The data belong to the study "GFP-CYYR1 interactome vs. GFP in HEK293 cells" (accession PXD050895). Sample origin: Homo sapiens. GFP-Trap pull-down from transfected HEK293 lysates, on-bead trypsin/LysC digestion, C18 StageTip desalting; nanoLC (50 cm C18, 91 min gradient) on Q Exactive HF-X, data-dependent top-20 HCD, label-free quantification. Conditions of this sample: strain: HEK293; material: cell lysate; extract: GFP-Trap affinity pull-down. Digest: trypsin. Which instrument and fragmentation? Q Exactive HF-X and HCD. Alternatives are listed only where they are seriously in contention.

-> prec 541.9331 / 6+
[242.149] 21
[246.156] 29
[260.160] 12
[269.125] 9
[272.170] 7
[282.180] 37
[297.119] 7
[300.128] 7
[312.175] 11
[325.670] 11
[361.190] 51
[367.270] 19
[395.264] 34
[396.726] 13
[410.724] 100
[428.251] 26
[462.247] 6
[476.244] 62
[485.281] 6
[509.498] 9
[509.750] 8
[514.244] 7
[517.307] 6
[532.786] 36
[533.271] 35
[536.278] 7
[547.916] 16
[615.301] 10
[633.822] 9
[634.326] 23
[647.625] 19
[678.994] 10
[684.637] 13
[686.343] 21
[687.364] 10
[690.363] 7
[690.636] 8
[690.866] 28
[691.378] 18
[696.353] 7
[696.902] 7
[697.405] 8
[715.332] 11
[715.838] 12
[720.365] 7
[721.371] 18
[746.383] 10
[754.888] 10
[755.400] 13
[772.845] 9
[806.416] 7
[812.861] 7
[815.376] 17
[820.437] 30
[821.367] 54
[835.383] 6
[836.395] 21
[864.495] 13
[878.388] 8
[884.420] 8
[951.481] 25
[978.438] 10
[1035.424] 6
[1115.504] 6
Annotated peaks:
  312.175 y2
  514.244 y4
  615.301 y5
  686.343 y6
  815.376 y7
  978.438 y8
  1115.504 y9
  715.332 y12^2
  772.845 y13^2
  821.367 y14^2
  547.916 y14^3
  878.388 y15^2
  647.625 y18^3
  690.636 y19^3
  269.125 b4^2
  325.670 b5^2
  721.371 b6
  361.190 b6^2
  820.437 b7
  410.724 b7^2
  951.481 b8
  476.244 b8^2
  532.786 b9^2
  746.383 b14^2
  812.861 y14-NH3^2
  300.128 internal GGAN
  715.838 y12^2 iso1
Candidates, best first:
1. NRHEIAVMLLEGGANPDAKDHYEATAMHR: high
Mods: none; Formula: C137H216N44O44S2; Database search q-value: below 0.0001; Protein match: 26S proteasome non-ATPase regulatory subunit 10 (PSMD10, O75832); Position in protein: 117-145; Species: Homo sapiens; Neutral mass: 3245.555 Da; Residues the ladder does not order: N1-E4, G12-A14, A18-D20, A26-M27, H28-R29